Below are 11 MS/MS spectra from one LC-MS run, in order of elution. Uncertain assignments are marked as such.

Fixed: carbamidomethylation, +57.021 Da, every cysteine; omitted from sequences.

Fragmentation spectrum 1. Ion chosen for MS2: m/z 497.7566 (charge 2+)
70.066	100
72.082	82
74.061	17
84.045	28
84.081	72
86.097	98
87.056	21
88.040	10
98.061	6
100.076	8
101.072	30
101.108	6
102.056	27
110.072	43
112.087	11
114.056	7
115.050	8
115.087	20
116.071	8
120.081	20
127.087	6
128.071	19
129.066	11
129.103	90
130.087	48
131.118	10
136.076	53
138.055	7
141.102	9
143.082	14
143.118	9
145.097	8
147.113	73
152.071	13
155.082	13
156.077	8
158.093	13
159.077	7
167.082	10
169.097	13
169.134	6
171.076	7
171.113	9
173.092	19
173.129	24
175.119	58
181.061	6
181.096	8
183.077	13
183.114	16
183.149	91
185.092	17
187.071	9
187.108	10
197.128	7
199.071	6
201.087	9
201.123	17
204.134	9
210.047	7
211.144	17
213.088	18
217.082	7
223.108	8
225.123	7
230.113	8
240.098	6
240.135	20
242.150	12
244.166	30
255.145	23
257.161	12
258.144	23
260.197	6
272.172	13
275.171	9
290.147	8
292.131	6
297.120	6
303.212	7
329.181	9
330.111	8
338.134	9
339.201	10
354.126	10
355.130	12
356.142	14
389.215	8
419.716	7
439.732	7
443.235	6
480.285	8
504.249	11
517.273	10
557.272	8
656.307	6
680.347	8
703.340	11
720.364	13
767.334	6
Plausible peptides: {"PIQM[Oxidation]AYQK": 0.65}
Interpreted peaks:
m/z 147.11: y1
m/z 275.17: y2
m/z 656.31: y5
m/z 211.14: b2
m/z 339.20: b3
m/z 557.27: b5
m/z 129.10: y1-H2O
m/z 130.09: y1-NH3
m/z 257.16: y2-H2O
m/z 258.14: y2-NH3
m/z 720.36: y6-CH4SO
m/z 767.33: y6-NH3
m/z 183.15: a2
m/z 70.07: immonium P
m/z 84.05: immonium Q-NH3
m/z 84.08: immonium K-NH3
m/z 86.10: immonium L/I
m/z 101.07: immonium Q
m/z 101.11: immonium K
m/z 136.08: immonium Y

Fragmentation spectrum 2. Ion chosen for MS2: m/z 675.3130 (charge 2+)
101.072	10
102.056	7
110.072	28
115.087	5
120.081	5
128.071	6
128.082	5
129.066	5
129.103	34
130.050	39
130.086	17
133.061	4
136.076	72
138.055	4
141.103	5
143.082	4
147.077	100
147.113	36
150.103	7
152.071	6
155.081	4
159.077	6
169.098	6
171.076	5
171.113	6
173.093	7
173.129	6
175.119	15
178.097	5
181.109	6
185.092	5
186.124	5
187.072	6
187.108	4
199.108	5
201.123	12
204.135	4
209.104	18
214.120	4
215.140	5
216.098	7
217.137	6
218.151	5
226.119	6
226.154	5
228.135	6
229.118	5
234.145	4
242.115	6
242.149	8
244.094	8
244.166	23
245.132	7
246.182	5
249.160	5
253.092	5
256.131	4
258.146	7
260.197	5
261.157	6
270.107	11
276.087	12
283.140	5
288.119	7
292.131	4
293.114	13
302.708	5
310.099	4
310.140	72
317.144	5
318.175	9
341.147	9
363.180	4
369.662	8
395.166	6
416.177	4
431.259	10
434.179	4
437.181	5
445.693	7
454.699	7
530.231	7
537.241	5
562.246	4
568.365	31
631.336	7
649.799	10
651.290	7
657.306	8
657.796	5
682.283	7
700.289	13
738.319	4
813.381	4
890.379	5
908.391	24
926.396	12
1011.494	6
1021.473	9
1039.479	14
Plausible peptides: {"HAPGSSNSSTIYQ picked at isotope +1": 0.99}
Matched intensity: 47% | Species: Caenorhabditis elegans
Interpreted peaks:
m/z 147.08: y1
m/z 310.14: y2
m/z 209.10: b2
m/z 363.18: b4
m/z 537.24: b6
m/z 651.29: b7
m/z 738.32: b8
m/z 369.66: b8++
m/z 926.40: b10
m/z 1039.48: b11
m/z 129.07: y1-H2O
m/z 130.05: y1-NH3
m/z 292.13: y2-H2O
m/z 293.11: y2-NH3
m/z 317.14: b7-H2O++
m/z 908.39: b10-H2O
m/z 454.70: b10-H2O++
m/z 1021.47: b11-H2O
m/z 181.11: a2
m/z 141.10: AP-CO internal
m/z 155.08: PG internal
m/z 169.10: AP internal
m/z 215.14: TI internal
m/z 226.12: APG internal
m/z 242.12: PGS internal
m/z 101.07: immonium Q
m/z 110.07: immonium H
m/z 136.08: immonium Y

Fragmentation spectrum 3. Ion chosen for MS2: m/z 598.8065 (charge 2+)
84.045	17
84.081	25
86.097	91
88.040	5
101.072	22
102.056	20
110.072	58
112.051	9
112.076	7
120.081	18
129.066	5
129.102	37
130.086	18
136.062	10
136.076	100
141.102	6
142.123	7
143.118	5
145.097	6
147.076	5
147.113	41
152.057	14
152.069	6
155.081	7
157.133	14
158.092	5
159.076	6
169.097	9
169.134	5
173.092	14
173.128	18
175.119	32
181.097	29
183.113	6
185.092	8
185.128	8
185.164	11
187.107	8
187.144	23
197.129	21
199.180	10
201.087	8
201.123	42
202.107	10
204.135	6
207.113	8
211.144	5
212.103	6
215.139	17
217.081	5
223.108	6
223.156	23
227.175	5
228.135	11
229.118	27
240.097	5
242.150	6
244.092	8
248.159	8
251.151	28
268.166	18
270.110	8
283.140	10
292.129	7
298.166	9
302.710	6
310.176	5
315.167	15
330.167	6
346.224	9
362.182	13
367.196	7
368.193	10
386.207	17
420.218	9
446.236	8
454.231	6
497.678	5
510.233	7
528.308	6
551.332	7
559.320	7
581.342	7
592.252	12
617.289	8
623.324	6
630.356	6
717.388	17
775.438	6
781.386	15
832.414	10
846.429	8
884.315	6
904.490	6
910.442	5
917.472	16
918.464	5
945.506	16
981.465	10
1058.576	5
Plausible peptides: {"LTAESALTSM[Oxidation]R picked at isotope +1": 0.85}
Matched intensity: 26% | Species: Caenorhabditis elegans
Interpreted peaks:
m/z 175.12: y1
m/z 510.23: y4
m/z 623.32: y5
m/z 781.39: y7
m/z 910.44: y8
m/z 981.47: y9
m/z 215.14: b2
m/z 158.09: y1-NH3
m/z 446.24: y4-CH4SO
m/z 559.32: y5-CH4SO
m/z 630.36: y6-CH4SO
m/z 717.39: y7-CH4SO
m/z 846.43: y8-CH4SO
m/z 917.47: y9-CH4SO
m/z 197.13: b2-H2O
m/z 268.17: b3-H2O
m/z 187.14: a2
m/z 84.05: immonium E-H2O
m/z 86.10: immonium L/I
m/z 102.06: immonium E

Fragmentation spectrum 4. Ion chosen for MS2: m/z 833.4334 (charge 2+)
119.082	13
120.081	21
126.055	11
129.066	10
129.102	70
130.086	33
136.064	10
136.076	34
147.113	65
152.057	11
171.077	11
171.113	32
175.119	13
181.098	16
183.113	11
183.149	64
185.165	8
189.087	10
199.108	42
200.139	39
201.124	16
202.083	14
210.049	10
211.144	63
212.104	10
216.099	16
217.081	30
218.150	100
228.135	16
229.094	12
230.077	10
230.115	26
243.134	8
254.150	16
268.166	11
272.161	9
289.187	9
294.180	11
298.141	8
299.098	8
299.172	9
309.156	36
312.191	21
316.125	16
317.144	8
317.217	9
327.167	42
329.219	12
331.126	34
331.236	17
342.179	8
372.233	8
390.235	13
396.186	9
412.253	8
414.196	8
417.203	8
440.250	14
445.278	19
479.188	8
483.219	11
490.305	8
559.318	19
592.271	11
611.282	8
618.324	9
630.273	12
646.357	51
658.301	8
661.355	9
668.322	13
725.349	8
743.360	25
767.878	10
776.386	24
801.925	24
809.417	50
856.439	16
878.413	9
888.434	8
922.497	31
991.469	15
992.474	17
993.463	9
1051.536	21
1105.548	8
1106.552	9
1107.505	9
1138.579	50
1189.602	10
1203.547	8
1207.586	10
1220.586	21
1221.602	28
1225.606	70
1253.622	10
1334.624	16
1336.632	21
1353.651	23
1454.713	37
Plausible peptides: {"LPTQSSELYSNNIAK picked at isotope +1": 0.99}
Matched intensity: 75% | Species: Caenorhabditis elegans
Interpreted peaks:
m/z 147.11: y1
m/z 218.15: y2
m/z 331.24: y3
m/z 445.28: y4
m/z 559.32: y5
m/z 646.36: y6
m/z 809.42: y7
m/z 922.50: y8
m/z 1051.54: y9
m/z 1138.58: y10
m/z 1225.61: y11
m/z 1353.65: y12
m/z 1454.71: y13
m/z 776.39: y14++
m/z 211.14: b2
m/z 312.19: b3
m/z 440.25: b4
m/z 743.36: b7
m/z 856.44: b8
m/z 1106.55: b10
m/z 1220.59: b11
m/z 1334.62: b12
m/z 129.10: y1-H2O
m/z 130.09: y1-NH3
m/z 200.14: y2-H2O
m/z 201.12: y2-NH3
m/z 1207.59: y11-H2O
m/z 1336.63: y12-NH3
m/z 668.32: y12-H2O++
m/z 767.88: y14-NH3++
m/z 294.18: b3-H2O
m/z 725.35: b7-H2O
m/z 1203.55: b11-NH3
m/z 183.15: a2
m/z 412.25: a4
m/z 171.11: PT-CO internal
m/z 181.10: PT-H2O internal
m/z 189.09: SE-CO internal
m/z 199.11: PT internal
m/z 202.08: SN internal
m/z 212.10: TQ-H2O internal
m/z 216.10: QS internal
m/z 217.08: SE internal
m/z 228.14: NI internal
m/z 229.09: NN internal
m/z 230.12: TQ internal
m/z 243.13: EL internal
m/z 299.17: NIA internal
m/z 309.16: PTQ-H2O internal
m/z 316.13: SNN internal
m/z 317.14: TQS internal
m/z 327.17: PTQ internal
m/z 342.18: NNI internal
m/z 414.20: PTQS internal
m/z 479.19: YSNN internal
m/z 630.27: PTQSSE internal
m/z 136.08: immonium Y

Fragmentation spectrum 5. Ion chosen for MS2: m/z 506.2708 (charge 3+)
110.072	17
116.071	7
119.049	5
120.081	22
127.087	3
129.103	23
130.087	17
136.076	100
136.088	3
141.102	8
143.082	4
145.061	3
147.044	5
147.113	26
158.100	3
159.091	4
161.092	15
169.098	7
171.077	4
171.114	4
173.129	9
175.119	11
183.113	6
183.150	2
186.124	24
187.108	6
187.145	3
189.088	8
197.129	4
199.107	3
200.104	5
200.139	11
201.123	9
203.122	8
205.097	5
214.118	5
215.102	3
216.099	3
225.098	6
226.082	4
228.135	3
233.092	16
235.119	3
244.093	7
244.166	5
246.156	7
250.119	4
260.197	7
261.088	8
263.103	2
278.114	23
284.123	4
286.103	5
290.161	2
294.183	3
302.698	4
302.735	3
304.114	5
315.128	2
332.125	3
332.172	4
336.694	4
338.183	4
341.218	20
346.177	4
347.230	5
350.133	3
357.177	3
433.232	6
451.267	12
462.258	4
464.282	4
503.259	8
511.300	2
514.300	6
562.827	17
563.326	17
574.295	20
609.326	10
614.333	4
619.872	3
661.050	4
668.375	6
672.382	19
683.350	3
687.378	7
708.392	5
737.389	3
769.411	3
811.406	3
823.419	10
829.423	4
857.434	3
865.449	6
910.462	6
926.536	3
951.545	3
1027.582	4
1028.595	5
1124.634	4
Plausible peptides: {"HSLLYSQIAQEAR picked at isotope +1": 0.95}
Matched intensity: 26% | Species: Caenorhabditis elegans
Interpreted peaks:
m/z 175.12: y1
m/z 246.16: y2
m/z 503.26: y4
m/z 574.30: y5
m/z 687.38: y6
m/z 225.10: b2
m/z 338.18: b3
m/z 451.27: b4
m/z 614.33: b5
m/z 829.42: b7
m/z 683.35: b6-H2O
m/z 811.41: b7-H2O
m/z 110.07: immonium H
m/z 136.08: immonium Y

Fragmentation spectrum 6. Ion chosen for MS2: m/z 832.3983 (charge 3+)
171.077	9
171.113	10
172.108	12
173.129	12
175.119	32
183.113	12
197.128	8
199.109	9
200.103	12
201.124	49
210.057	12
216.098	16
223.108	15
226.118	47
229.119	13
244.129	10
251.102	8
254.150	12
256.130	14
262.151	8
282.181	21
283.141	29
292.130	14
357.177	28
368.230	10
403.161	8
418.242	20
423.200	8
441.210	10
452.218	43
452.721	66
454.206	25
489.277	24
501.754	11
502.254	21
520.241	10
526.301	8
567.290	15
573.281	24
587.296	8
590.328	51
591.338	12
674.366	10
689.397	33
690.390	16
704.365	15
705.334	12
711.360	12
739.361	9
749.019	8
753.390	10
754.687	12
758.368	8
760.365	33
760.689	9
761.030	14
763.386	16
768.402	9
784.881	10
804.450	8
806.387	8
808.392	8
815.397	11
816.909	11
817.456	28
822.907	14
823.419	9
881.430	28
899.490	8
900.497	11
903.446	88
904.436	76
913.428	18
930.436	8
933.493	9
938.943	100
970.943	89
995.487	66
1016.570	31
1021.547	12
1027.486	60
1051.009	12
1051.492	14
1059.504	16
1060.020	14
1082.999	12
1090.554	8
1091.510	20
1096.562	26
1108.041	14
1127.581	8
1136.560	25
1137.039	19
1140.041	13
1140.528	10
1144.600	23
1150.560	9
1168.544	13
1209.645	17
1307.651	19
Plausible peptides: {"SAGPQIDEQM[Oxidation]RDEGFQVTAGVSR picked at isotope +1": 0.99}
Matched intensity: 44% | Species: Caenorhabditis elegans
Interpreted peaks:
m/z 175.12: y1
m/z 262.15: y2
m/z 418.24: y4
m/z 489.28: y5
m/z 590.33: y6
m/z 689.40: y7
m/z 817.46: y8
m/z 1021.55: y10
m/z 711.36: y13++
m/z 784.88: y14++
m/z 913.43: y16++
m/z 970.94: y17++
m/z 1027.49: y18++
m/z 1091.51: y19++
m/z 1140.04: y20++
m/z 760.37: y20+++
m/z 1168.54: y21++
m/z 216.10: b3
m/z 441.21: b5
m/z 172.11: y3-H2O++
m/z 567.29: y11-NH3++
m/z 881.43: y16-CH4SO++
m/z 938.94: y17-CH4SO++
m/z 995.49: y18-CH4SO++
m/z 1083.00: y19-NH3++
m/z 1108.04: y20-CH4SO++
m/z 1136.56: y21-CH4SO++
m/z 423.20: b5-H2O
m/z 226.12: AGP internal
m/z 244.13: GVS internal
m/z 283.14: GPQ internal
m/z 357.18: QID internal

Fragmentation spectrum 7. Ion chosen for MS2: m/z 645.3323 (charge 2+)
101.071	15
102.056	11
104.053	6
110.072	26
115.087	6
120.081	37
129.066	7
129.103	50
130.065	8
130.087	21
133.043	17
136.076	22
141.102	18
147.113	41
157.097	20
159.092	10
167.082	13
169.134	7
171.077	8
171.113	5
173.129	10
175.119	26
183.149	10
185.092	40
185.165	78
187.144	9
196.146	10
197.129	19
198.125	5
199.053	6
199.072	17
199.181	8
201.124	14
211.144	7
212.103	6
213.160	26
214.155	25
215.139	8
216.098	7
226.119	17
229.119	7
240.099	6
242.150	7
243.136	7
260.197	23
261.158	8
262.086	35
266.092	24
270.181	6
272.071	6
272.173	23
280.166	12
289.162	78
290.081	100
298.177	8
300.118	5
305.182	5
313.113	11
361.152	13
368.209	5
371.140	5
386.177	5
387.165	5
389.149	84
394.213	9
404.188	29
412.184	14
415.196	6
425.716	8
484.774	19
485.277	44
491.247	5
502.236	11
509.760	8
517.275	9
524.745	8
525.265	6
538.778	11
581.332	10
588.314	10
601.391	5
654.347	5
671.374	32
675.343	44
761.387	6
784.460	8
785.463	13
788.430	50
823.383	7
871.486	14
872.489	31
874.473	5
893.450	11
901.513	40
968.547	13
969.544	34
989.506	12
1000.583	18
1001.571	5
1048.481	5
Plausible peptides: {"CEVIISALN[Deamidated]GGR": 0.99}
Error: +4.3 ppm | Matched intensity: 34% | Species: Caenorhabditis elegans
Interpreted peaks:
m/z 175.12: y1
m/z 289.16: y3
m/z 404.19: y4
m/z 517.28: y5
m/z 588.31: y6
m/z 675.34: y7
m/z 788.43: y8
m/z 901.51: y9
m/z 1000.58: y10
m/z 290.08: b2
m/z 389.15: b3
m/z 502.24: b4
m/z 386.18: y4-H2O
m/z 387.17: y4-NH3
m/z 272.07: b2-H2O
m/z 371.14: b3-H2O
m/z 133.04: a1
m/z 262.09: a2
m/z 361.15: a3
m/z 102.06: immonium E

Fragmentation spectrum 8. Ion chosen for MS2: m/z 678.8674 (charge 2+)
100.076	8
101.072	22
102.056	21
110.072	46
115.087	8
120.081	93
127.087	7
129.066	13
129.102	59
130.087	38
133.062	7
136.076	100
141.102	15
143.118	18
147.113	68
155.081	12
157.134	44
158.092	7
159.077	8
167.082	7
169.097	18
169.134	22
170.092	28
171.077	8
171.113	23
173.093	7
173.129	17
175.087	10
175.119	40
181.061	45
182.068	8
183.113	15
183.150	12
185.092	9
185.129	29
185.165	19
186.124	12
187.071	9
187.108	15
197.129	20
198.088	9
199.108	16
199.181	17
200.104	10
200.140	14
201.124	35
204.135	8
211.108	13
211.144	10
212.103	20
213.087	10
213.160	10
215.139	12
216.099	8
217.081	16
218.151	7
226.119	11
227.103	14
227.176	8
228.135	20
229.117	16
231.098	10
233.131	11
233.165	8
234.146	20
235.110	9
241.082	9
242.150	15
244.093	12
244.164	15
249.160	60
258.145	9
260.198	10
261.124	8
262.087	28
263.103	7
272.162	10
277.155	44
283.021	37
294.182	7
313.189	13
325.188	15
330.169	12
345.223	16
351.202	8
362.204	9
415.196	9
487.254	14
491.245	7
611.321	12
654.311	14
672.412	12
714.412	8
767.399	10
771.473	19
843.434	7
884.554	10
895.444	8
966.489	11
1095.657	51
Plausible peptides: {"IYLAQLYENTK picked at isotope +1": 0.95}
Matched intensity: 25% | Species: Caenorhabditis elegans
Interpreted peaks:
m/z 147.11: y1
m/z 362.20: y3
m/z 491.25: y4
m/z 654.31: y5
m/z 767.40: y6
m/z 895.44: y7
m/z 966.49: y8
m/z 277.16: b2
m/z 129.10: y1-H2O
m/z 130.09: y1-NH3
m/z 249.16: a2
m/z 101.07: immonium Q
m/z 102.06: immonium E
m/z 136.08: immonium Y

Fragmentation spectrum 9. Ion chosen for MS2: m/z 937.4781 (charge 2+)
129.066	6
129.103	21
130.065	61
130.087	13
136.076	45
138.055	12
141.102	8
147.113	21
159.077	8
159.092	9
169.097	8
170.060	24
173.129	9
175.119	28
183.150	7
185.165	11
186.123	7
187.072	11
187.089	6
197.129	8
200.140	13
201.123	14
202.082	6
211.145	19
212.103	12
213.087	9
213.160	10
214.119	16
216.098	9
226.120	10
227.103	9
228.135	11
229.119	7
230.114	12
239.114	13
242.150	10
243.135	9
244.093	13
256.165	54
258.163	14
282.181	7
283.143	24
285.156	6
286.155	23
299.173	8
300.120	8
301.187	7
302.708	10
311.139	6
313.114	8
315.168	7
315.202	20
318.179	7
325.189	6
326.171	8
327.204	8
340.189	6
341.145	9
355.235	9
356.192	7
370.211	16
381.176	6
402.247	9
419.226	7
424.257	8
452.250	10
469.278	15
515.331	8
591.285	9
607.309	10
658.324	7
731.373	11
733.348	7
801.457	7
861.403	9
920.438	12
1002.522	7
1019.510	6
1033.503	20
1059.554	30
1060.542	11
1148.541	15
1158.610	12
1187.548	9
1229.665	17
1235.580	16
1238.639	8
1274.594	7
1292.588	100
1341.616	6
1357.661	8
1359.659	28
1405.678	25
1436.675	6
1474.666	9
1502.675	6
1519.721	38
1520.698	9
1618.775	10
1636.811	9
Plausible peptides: {"AAIVNIGSDCASQ[Deamidated]ALNLR": 0.70}
Interpreted peaks:
m/z 175.12: y1
m/z 402.25: y3
m/z 515.33: y4
m/z 1033.50: y9
m/z 1148.54: y10
m/z 1235.58: y11
m/z 1292.59: y12
m/z 1405.68: y13
m/z 1519.72: y14
m/z 1618.78: y15
m/z 256.17: b3
m/z 355.24: b4
m/z 469.28: b5
m/z 452.25: b5-NH3
m/z 1341.62: b14-H2O
m/z 285.16: NIG internal
m/z 299.17: ALN internal
m/z 327.20: IVN internal

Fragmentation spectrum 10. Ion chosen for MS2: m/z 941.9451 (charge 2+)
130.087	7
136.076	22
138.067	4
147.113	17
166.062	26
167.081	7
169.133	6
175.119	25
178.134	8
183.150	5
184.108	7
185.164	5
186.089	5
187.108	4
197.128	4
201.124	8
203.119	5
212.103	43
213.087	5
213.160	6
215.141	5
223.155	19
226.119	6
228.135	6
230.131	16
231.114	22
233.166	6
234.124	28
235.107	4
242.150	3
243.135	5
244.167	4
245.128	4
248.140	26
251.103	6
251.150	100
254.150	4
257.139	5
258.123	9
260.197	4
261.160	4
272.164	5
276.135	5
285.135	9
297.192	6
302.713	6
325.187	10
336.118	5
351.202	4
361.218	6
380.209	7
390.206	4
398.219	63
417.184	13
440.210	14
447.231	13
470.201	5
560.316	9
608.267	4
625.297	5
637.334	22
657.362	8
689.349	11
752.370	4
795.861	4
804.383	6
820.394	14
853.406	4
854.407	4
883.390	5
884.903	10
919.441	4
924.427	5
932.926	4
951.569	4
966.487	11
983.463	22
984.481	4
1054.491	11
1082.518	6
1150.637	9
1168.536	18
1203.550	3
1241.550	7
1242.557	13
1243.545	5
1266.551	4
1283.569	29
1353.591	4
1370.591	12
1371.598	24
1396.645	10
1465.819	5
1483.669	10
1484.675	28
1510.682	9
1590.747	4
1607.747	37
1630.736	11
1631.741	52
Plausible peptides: {"LHFIECDLTDFESVR picked at isotope +2": 0.90}
Matched intensity: 37% | Species: Caenorhabditis elegans
Interpreted peaks:
m/z 175.12: y1
m/z 361.22: y3
m/z 637.33: y5
m/z 853.41: y7
m/z 966.49: y8
m/z 1241.55: y10
m/z 1370.59: y11
m/z 1483.67: y12
m/z 1630.74: y13
m/z 251.15: b2
m/z 398.22: b3
m/z 380.21: b3-H2O
m/z 223.16: a2
m/z 390.21: FIE internal
m/z 854.41: y7 isotope
m/z 1242.56: y10 isotope
m/z 1371.60: y11 isotope
m/z 1484.68: y12 isotope
m/z 1631.74: y13 isotope

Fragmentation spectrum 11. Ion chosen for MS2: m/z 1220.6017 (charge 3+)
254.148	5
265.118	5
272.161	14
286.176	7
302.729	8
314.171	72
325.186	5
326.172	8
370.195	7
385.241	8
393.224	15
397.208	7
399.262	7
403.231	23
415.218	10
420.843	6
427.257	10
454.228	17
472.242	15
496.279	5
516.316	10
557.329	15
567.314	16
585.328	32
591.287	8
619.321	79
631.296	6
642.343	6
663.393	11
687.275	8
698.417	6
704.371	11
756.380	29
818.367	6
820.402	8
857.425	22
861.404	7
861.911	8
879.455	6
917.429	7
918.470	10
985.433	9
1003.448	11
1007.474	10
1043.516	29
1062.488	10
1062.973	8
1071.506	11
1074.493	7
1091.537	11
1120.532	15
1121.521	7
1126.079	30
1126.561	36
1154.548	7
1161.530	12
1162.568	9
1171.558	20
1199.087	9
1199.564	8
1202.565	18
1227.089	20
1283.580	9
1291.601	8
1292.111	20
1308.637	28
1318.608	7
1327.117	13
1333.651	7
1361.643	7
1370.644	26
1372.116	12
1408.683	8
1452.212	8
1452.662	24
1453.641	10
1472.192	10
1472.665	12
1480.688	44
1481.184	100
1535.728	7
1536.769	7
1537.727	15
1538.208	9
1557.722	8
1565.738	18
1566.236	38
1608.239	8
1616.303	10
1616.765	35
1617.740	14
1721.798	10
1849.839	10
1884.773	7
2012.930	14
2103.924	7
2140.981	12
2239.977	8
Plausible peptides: {"LAEITGIGYSAEGGVVQYQGEQVHQWTHPEFAR picked at isotope +2": 0.99}
Matched intensity: 58% | Species: Caenorhabditis elegans
Interpreted peaks:
m/z 393.22: y3
m/z 619.32: y5
m/z 756.38: y6
m/z 857.43: y7
m/z 1043.52: y8
m/z 1171.56: y9
m/z 1308.64: y10
m/z 1535.73: y12
m/z 1721.80: y14
m/z 861.40: y14++
m/z 1849.84: y15
m/z 2012.93: y16
m/z 2140.98: y17
m/z 1120.53: y18++
m/z 1227.09: y21++
m/z 1291.60: y22++
m/z 1327.12: y23++
m/z 1370.64: y24++
m/z 1480.69: y26++
m/z 1565.74: y28++
m/z 314.17: b3
m/z 427.26: b4
m/z 585.33: b6
m/z 698.42: b7
m/z 1154.55: y9-NH3
m/z 1062.49: y17-NH3++
m/z 1318.61: y23-NH3++
m/z 1361.64: y24-H2O++
m/z 1472.19: y26-NH3++
m/z 567.31: b6-H2O
m/z 286.18: a3
m/z 399.26: a4
m/z 557.33: a6
m/z 254.15: ITG-H2O internal
m/z 272.16: ITG internal
m/z 385.24: ITGI internal
m/z 415.22: AEIT internal
m/z 861.91: y14++ isotope
m/z 1292.11: y22++ isotope
m/z 1481.18: y26++ isotope
m/z 1566.24: y28++ isotope

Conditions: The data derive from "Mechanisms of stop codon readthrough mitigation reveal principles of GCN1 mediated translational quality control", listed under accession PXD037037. Species listed for the study: Caenorhabditis elegans and Homo sapiens. Proteolysis was carried out with trypsin. Instrument = Q Exactive HF; fragmentation = HCD.